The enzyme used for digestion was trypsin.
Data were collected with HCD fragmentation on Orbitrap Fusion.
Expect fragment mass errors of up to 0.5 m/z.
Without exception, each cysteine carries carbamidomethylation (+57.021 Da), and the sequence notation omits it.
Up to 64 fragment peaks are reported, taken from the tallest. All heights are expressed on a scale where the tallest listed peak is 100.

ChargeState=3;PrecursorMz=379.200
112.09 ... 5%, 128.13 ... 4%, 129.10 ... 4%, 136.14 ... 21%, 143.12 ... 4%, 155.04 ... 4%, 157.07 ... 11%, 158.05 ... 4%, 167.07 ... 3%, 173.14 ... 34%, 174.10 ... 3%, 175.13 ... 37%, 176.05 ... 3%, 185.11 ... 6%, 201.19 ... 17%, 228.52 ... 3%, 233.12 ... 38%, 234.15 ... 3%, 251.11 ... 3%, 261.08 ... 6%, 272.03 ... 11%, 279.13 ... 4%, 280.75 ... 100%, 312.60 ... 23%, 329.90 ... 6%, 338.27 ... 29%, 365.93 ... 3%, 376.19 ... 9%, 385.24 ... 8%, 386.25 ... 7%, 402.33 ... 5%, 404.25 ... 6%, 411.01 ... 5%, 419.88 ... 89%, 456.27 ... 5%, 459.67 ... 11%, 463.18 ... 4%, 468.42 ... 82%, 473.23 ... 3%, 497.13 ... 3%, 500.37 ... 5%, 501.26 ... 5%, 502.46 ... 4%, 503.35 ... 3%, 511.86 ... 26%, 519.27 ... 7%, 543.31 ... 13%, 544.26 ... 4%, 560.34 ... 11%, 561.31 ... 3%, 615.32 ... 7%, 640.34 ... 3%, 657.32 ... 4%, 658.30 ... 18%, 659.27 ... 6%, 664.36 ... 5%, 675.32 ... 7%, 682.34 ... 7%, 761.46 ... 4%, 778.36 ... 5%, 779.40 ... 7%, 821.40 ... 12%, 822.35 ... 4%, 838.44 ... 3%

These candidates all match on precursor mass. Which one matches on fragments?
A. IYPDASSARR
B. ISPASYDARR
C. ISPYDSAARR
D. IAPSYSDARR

C, that is, ISPYDSAARR. How many b and y ions does each candidate match? 5 for A, 8 for B, 12 for C and 5 for D.

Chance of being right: 99%
Identified fragments:
  136.14 Imm-Y
  157.07 y1-H2O
  173.14 a2
  175.13 y1
  201.19 b2
  280.75 y5++
  312.60 y8+++
  338.27 y6++
  385.24 y3-NH3
  402.33 y3
  419.88 y7++
  459.67 y8-H2O++ or y8-NH3++
  468.42 y8++
  473.23 y4
  511.86 y9++
  543.31 y5-NH3
  544.26 y5-NH3 isotope
  560.34 y5
  561.31 y5 isotope
  658.30 y6-NH3
  659.27 y6-NH3 isotope
  675.32 y6
  821.40 y7-NH3
  822.35 y7-NH3 isotope
  838.44 y7